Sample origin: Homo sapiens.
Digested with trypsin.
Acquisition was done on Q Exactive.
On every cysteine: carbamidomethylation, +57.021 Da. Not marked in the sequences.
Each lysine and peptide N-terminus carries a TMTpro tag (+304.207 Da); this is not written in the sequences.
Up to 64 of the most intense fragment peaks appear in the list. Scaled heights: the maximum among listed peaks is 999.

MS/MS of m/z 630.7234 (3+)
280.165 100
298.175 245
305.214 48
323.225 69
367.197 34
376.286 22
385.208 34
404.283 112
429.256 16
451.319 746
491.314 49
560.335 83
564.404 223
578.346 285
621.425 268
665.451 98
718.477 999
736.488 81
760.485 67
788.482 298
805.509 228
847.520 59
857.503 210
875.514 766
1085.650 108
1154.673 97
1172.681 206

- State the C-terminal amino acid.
  K (lysine).

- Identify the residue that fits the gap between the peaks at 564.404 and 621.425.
  Taking the difference yields 57.021, in agreement with glycine (G), residue mass 57.021.

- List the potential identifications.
  VSSPLSPLSPGIK (99%)

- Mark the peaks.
  - int SPL-H2O, 280.165
- int SPL, 298.175
- cleaved tag, 305.214
- a1+, 376.286
- int SSPL, 385.208
- b1+, 404.283
- y1+, 451.319
- b2+, 491.314
- b3-H2O+, 560.335
- y2+, 564.404
- b3+, 578.346
- y3+, 621.425
- y4+, 718.477
- a5+, 760.485
- b5+, 788.482
- y5+, 805.509
- a6+, 847.520
- b6-H2O+, 857.503
- b6+, 875.514
- b8+, 1085.650
- b9-H2O+, 1154.673
- b9+, 1172.681

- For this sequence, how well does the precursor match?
  Referenced to the computed m/z of 630.7234, the error is 0.0 ppm.

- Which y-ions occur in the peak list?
  y1, y2, y3, y4 and y5.

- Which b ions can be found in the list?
  b1, b2, b3, b5, b6, b8 and b9.